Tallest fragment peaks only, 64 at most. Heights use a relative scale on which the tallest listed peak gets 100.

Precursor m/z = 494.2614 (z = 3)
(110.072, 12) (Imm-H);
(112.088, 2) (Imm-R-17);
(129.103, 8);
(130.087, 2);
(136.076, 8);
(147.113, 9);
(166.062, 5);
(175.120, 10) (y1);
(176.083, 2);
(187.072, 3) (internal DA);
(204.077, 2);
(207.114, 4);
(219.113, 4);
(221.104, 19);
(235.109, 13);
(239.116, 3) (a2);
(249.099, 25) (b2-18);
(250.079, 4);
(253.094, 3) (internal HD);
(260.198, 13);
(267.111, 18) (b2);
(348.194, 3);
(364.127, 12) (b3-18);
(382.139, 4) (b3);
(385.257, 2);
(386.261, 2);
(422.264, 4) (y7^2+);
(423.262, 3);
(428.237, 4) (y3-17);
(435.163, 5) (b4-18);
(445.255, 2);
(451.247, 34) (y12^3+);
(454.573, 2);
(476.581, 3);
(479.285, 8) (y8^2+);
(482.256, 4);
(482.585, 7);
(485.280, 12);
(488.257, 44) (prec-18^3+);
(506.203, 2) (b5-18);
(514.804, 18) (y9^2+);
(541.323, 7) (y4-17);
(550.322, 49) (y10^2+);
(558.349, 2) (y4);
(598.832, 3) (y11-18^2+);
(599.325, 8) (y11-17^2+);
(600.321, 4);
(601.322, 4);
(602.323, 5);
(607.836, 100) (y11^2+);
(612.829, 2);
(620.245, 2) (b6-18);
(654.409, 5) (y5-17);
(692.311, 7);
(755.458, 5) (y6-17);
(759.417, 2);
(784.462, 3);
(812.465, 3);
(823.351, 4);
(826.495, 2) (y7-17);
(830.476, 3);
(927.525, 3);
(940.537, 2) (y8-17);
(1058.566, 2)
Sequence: EHDAANATLLNRR (99%)
Modified residues: none; Calculated mass: 1479.7542 Da; Error: +5.5 ppm; Matched intensity: 69%; Bonds covered: 8 of 12; Protein match: Glycosyl transferase, group 2 family protein (DVU_2354, Q729J6); Position in protein: 231-243; Neutral mass: 1479.762 Da; Order not shown by the fragments: A7-L9, L10-R12

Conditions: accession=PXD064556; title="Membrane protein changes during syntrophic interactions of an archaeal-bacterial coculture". Organisms in this study: Nitratidesulfovibrio vulgaris str. Hildenborough and Methanococcus maripaludis S2. Sample conditions: material: whole cells; medium: CCMA medium, anaerobic, 37 °C; time: stationary phase. Digestion enzyme: trypsin. The fragmentation method was HCD, and the measurements were made on Orbitrap Exploris 480.